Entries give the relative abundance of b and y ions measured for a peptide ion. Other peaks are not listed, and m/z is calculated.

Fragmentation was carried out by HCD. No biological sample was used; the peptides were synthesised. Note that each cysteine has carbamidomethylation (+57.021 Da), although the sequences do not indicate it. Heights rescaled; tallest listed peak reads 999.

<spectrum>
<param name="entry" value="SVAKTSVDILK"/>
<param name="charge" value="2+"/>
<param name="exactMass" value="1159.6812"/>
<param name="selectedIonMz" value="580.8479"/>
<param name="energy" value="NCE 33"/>
<productMz>147.113 187.108 258.145 260.197 373.281 386.240 388.232 394.711 452.279 487.287 487.798 488.308 537.332 574.320 587.376 673.388 674.408 775.456 788.415 901.499 903.551 974.588 1014.583</productMz>
<RelativeIntensity>488 544 111 355 211 67 22 33 200 155 344 233 78 44 67 44 300 999 444 211 289 555 33</RelativeIntensity>
<label>"y1" "b2" "b3" "y2" "y3" "b4" "y7++" "b8++" "y8++" "b5" "y9++" "y4" "y10++" "b6" "y5" "b7" "y6" "y7" "b8" "b9" "y8" "y9" "b10"</label>
</spectrum>

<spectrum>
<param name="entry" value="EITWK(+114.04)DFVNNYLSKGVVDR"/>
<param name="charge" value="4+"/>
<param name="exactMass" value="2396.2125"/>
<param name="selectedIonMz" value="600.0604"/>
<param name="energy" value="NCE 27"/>
<productMz>175.119 243.134 290.146 344.182 380.719 389.214 422.226 437.261 455.249 488.283 504.272 518.793 530.261 545.304 575.814 618.312 623.327 632.836 673.399 682.370 685.353 719.036 755.904 756.731 760.431 813.418 873.515 934.487 1036.579</productMz>
<RelativeIntensity>70 120 10 20 40 60 30 120 10 20 40 100 70 150 190 30 300 999 40 460 300 460 180 20 120 290 70 130 20</RelativeIntensity>
<label>"y1" "b2" "y2" "b3" "y7++" "y3" "y11+++" "y8++" "y12+++" "y4" "y13+++" "y9++" "b4" "y5" "y10++" "b14+++" "y15+++" "y11++" "y6" "y12++" "y16+++" "y17+++" "y13++" "y18+++" "y7" "y14++" "y8" "y15++" "y9"</label>
</spectrum>

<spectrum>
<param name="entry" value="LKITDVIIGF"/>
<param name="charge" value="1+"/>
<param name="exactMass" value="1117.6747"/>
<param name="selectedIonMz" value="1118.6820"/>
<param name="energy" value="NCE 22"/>
<productMz>355.270 571.345 670.413 764.419 783.497 877.503 896.582 953.603</productMz>
<RelativeIntensity>10 90 300 20 639 20 999 250</RelativeIntensity>
<label>"b3" "b5" "b6" "y7" "b7" "y8" "b8" "b9"</label>
</spectrum>

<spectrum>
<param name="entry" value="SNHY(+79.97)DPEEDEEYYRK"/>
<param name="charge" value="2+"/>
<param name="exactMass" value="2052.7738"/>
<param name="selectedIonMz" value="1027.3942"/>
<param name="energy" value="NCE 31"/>
<productMz>339.141 582.171 629.341 697.198 758.383 887.426 926.857 954.341 1002.453 1357.591 1472.618</productMz>
<RelativeIntensity>460 360 90 749 90 240 410 70 120 999 280</RelativeIntensity>
<label>"b3" "b4" "y4" "b5" "y5" "y6" "y13++" "b14++" "y7" "y10" "y11"</label>
</spectrum>

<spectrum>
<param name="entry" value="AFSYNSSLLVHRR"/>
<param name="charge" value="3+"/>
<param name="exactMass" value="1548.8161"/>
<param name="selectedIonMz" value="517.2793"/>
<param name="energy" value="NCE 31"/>
<productMz>175.119 219.113 306.145 440.777 484.293 541.315 622.847 666.363 739.897</productMz>
<RelativeIntensity>40 70 20 10 60 160 170 999 60</RelativeIntensity>
<label>"y1" "b2" "b3" "y7++" "y8++" "y9++" "y10++" "y11++" "y12++"</label>
</spectrum>

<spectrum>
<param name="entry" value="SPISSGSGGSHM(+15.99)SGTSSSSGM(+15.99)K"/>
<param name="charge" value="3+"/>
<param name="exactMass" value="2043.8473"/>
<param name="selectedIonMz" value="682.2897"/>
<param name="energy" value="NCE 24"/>
<productMz>185.092 298.176 385.208 472.240 477.717 551.235 612.266 614.750 673.315 673.786 686.777 699.298 715.288 758.804 787.315 830.831 847.850 874.346 930.889</productMz>
<RelativeIntensity>190 230 150 50 30 70 30 30 30 30 40 40 80 90 230 340 30 999 310</RelativeIntensity>
<label>"b2" "b3" "b4" "b5" "b11++" "b12++" "y6" "y12++" "b8" "b15++" "y14++" "y7" "y15++" "y16++" "y17++" "y18++" "b19++" "y19++" "y20++"</label>
</spectrum>

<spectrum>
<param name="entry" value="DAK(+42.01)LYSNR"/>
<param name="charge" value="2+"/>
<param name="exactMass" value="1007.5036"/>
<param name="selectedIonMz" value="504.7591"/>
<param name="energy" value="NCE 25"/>
<productMz>175.119 187.071 289.162 357.177 376.194 411.727 447.246 470.261 539.257 633.324 652.341 822.447</productMz>
<RelativeIntensity>20 70 40 969 280 559 60 140 909 30 999 200</RelativeIntensity>
<label>"y1" "b2" "y2" "b3" "y3" "y6++" "y7++" "b4" "y4" "b5" "y5" "y6"</label>
</spectrum>

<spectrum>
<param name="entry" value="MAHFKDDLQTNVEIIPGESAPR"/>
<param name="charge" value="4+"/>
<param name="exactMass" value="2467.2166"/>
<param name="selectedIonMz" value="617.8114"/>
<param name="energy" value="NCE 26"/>
<productMz>272.172 340.144 357.182 413.725 430.241 510.573 559.283 616.305 618.314 651.301 700.835 713.358 765.356 821.898 826.442 878.440 958.445 1086.504 1187.551</productMz>
<RelativeIntensity>10 20 999 30 70 20 50 170 140 70 160 969 789 529 20 100 20 30 10</RelativeIntensity>
<label>"y2" "b3" "y7++" "y8++" "y4" "b13+++" "y5" "y6" "b16+++" "b11++" "b12++" "y7" "b13++" "b14++" "y8" "b15++" "b8" "b9" "b10"</label>
</spectrum>

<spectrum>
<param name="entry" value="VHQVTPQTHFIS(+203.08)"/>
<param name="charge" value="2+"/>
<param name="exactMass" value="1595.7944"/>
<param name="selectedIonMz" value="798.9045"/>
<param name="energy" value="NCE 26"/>
<productMz>237.135 365.193 464.262 514.767 565.309 588.301 644.844 749.370</productMz>
<RelativeIntensity>999 509 270 110 160 500 809 90</RelativeIntensity>
<label>"b2" "b3" "b4" "b9++" "b5" "b10++" "b11++" "y11++"</label>
</spectrum>

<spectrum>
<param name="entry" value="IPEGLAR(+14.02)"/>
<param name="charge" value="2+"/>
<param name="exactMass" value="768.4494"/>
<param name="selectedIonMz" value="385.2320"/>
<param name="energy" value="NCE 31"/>
<productMz>189.135 211.144 260.172 328.690 373.256 397.208 430.277 559.320 656.373</productMz>
<RelativeIntensity>100 40 50 999 30 20 769 889 470</RelativeIntensity>
<label>"y1" "b2" "y2" "y6++" "y3" "b4" "y4" "y5" "y6"</label>
</spectrum>

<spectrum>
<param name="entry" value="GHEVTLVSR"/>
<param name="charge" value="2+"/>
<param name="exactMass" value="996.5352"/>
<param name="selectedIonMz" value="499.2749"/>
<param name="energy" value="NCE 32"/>
<productMz>175.119 195.088 262.151 324.130 361.219 423.199 470.764 474.303 524.246 575.351 637.330 674.420 803.462</productMz>
<RelativeIntensity>80 999 50 460 60 70 180 90 20 350 20 480 839</RelativeIntensity>
<label>"y1" "b2" "y2" "b3" "y3" "b4" "y8++" "y4" "b5" "y5" "b6" "y6" "y7"</label>
</spectrum>

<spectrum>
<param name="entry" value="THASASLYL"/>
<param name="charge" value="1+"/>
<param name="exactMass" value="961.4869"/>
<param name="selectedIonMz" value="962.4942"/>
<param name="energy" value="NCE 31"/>
<productMz>239.114 295.165 310.151 397.183 468.220 555.252 668.336 831.400</productMz>
<RelativeIntensity>999 50 789 340 390 529 380 300</RelativeIntensity>
<label>"b2" "y2" "b3" "b4" "b5" "b6" "b7" "b8"</label>
</spectrum>

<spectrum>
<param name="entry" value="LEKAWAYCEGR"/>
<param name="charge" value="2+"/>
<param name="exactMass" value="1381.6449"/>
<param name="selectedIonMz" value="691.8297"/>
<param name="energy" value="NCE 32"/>
<productMz>175.119 232.140 243.134 361.183 371.229 442.266 521.214 570.766 628.345 635.288 684.277 699.382 755.314 941.393 1012.431 1140.526 1269.568</productMz>
<RelativeIntensity>60 150 160 40 80 400 140 410 60 50 360 40 689 999 909 190 20</RelativeIntensity>
<label>"y1" "y2" "b2" "y3" "b3" "b4" "y4" "y9++" "b5" "y10++" "y5" "b6" "y6" "y7" "y8" "y9" "y10"</label>
</spectrum>

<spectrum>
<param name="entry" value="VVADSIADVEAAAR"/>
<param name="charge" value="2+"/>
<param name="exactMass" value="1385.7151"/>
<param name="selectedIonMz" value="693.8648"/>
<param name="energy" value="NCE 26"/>
<productMz>175.119 199.144 246.156 270.181 317.193 385.208 388.230 458.248 472.240 501.764 517.273 585.324 594.796 616.341 644.331 656.361 731.368 771.388 802.405 870.457 915.489 1002.521 1117.548 1188.585 1287.654</productMz>
<RelativeIntensity>40 739 60 170 60 150 110 20 130 20 180 90 50 170 30 30 370 30 999 10 230 230 250 629 20</RelativeIntensity>
<label>"y1" "b2" "y2" "b3" "y3" "b4" "y4" "y9++" "b5" "y10++" "y5" "b6" "y12++" "y6" "y13++" "b7" "y7" "b8" "y8" "b9" "y9" "y10" "y11" "y12" "y13"</label>
</spectrum>